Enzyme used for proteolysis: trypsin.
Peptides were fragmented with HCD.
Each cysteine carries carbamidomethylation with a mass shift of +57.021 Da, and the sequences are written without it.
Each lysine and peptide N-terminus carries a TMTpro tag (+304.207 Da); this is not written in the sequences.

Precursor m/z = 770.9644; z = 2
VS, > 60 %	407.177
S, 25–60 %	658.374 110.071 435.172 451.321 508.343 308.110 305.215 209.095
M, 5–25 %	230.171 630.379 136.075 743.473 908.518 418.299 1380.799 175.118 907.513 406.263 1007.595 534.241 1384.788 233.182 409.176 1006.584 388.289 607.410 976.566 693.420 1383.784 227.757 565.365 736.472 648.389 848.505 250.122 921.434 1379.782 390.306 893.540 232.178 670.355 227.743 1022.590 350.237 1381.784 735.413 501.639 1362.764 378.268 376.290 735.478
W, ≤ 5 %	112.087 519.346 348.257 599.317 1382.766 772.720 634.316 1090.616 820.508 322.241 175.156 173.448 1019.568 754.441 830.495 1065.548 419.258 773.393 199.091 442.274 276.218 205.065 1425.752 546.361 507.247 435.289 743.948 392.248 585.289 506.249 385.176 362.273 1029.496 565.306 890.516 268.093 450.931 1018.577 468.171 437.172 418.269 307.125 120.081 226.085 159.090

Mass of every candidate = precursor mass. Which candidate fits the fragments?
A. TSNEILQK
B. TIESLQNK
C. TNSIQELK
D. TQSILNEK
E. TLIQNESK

Candidate B.

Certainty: 99%
Matched peaks: [(305.22, "tag ion"), (378.27, "a1"), (406.26, "b1"), (451.32, "y1"), (519.35, "b2"), (565.37, "y2"), (630.38, "b3-H2O"), (648.39, "b3"), (693.42, "y3"), (735.41, "b4"), (820.51, "a5"), (830.50, "b5-H2O"), (848.51, "b5"), (893.54, "y5"), (976.57, "b6"), (1022.59, "y6"), (1090.62, "b7")]